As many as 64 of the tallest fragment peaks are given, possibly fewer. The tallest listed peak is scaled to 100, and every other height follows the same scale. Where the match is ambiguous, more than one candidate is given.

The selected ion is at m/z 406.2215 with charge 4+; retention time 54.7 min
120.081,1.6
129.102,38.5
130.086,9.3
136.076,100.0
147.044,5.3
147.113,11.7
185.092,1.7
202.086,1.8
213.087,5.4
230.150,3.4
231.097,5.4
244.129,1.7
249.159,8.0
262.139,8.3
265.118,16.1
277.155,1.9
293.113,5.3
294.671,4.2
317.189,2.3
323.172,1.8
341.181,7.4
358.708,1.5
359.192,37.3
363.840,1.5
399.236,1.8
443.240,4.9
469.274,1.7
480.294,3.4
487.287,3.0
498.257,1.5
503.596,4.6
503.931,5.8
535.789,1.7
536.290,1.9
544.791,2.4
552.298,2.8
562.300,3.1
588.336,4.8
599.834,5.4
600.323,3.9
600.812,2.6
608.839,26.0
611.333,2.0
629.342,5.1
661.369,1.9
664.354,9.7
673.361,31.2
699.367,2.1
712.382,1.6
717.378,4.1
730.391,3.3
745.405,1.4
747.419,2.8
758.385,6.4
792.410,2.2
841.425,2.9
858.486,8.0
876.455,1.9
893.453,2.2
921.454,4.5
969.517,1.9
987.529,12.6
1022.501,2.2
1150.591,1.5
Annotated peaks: 147.113 (y1); 262.139 (y2); 359.192 (y3); 487.287 (y4); 588.336 (y5); 294.671 (y5++); 717.378 (y6); 552.298 (y9++); 608.839 (y10++); 673.361 (y11++); 503.596 (y12+++); 277.155 (b2); 129.102 (y1-H2O); 130.086 (y1-NH3); 244.129 (y2-H2O); 341.181 (y3-H2O); 469.274 (y4-H2O); 699.367 (y6-H2O); 599.834 (y10-H2O++); 600.323 (y10-NH3++); 664.354 (y11-H2O++); 249.159 (a2); 185.092 (internal PD-CO); 213.087 (internal PD); 230.150 (internal TK); 231.097 (internal ET); 265.118 (internal YE-CO); 293.113 (internal YE); 399.236 (internal ELR); 562.300 (internal YELR); 136.076 (Imm-Y); 503.931 (y12+++ iso1)
Sequences that fit:
  IYELRVMETKPDK	confident
Modified residues: none
Monoisotopic mass: 1620.8545 Da
Mass error: +1.5 ppm
Matched intensity: 79%
Bond coverage: 10 of 12
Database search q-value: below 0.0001
Measured neutral mass: 1620.857 Da

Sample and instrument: Enzymatic digestion was performed using trypsin. The fragmentation method was HCD, and the measurements were made on Orbitrap Exploris 480.